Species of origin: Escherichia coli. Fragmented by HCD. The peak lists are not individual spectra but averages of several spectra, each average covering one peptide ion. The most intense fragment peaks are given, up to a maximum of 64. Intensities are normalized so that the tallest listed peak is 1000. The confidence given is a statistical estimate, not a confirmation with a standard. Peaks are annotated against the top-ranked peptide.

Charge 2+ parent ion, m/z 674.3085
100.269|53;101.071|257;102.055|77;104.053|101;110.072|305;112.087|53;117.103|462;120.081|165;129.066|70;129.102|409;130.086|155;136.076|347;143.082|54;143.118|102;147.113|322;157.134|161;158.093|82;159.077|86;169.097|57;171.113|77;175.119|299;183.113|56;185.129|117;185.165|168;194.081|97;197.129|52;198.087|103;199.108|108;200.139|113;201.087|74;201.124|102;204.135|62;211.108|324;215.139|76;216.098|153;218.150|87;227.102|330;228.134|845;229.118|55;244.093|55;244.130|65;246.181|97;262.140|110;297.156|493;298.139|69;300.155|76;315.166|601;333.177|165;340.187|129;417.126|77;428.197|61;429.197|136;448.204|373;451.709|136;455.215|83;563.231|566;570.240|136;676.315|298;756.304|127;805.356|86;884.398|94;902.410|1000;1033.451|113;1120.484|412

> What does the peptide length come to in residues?
12 residues.

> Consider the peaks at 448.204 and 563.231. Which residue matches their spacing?
The two peaks differ by 115.027; this matches asparagine (N) with deamidation, residue mass 115.027.

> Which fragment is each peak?
y8	902.410
b2	228.134
b3	315.166
y5	563.231
b3-H2O	297.156
y10	1120.484
y1-H2O	129.102
y4	448.204
PE internal	227.102
b2-NH3	211.108
y1	147.113
y6	676.315
immonium Q	101.071
y3	333.177
y1-NH3	130.086
QS internal	216.098
PEIN(deam)D internal	570.240
y8^2+	451.709
PEI internal	340.187
y9	1033.451
a2	200.139
y2	262.140
PE-CO internal	199.108
QS-H2O internal	198.087
IN(deam)-CO internal	201.124
immonium M	104.053
y8-H2O	884.398
y7	805.356
PEIN(deam) internal	455.215
immonium E	102.055
N(deam)DAD internal	417.126
b3-NH3	298.139
y2-H2O	244.130
b4-H2O	428.197
IN(deam) internal	229.118

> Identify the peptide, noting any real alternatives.
VQSMPEIN(deam)DADK (0.99)

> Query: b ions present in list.
b2 and b3.

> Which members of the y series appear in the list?
y1, y2, y3, y4, y5, y6, y7, y8, y9 and y10.